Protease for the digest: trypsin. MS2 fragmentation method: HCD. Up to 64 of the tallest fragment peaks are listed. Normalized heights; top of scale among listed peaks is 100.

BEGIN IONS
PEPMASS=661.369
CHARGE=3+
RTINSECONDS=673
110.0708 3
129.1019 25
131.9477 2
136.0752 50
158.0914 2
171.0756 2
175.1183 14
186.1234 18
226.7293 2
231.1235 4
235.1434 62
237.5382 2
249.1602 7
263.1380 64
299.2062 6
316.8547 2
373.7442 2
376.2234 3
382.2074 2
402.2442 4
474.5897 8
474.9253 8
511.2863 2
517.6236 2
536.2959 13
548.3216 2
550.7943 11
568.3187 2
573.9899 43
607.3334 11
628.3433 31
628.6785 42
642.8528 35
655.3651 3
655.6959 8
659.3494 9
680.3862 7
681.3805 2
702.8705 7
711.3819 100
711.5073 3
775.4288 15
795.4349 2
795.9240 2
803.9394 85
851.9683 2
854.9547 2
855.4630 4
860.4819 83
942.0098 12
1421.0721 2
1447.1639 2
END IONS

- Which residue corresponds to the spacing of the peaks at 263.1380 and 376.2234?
  Here the gap is 113.0854, a match for leucine or isoleucine (L/I) with its residue mass of 113.0841.

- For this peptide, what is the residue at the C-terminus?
  R, arginine.

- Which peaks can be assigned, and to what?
  m/z 110.0708: imm. H
m/z 136.0752: imm. Y
m/z 158.0914: y1-NH3
m/z 175.1183: y1
m/z 186.1234: internal GK
m/z 235.1434: a2
m/z 263.1380: b2
m/z 299.2062: internal LGK
m/z 376.2234: b3
m/z 402.2442: y3
m/z 536.2959: y15 3+
m/z 548.3216: b10 2+
m/z 550.7943: y10 2+
m/z 573.9899: y16 3+
m/z 607.3334: y11 2+
m/z 628.3433: y17 3+
m/z 628.6785: y17 3+ 13C
m/z 642.8528: y12 2+
m/z 655.3651: prec-H2O 3+
m/z 655.6959: prec-NH3 3+
m/z 659.3494: y6
m/z 680.3862: b6-H2O
m/z 702.8705: y13-NH3 2+
m/z 711.3819: y13 2+
m/z 775.4288: y14 2+
m/z 803.9394: y15 2+
m/z 851.9683: y16-NH3 2+
m/z 854.9547: b16 2+
m/z 855.4630: b16 2+ 13C
m/z 860.4819: y16 2+
m/z 942.0098: y17 2+

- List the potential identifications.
  VYLGKHALGRVEAGEQVR
ID confidence: 99%
Close rivals: none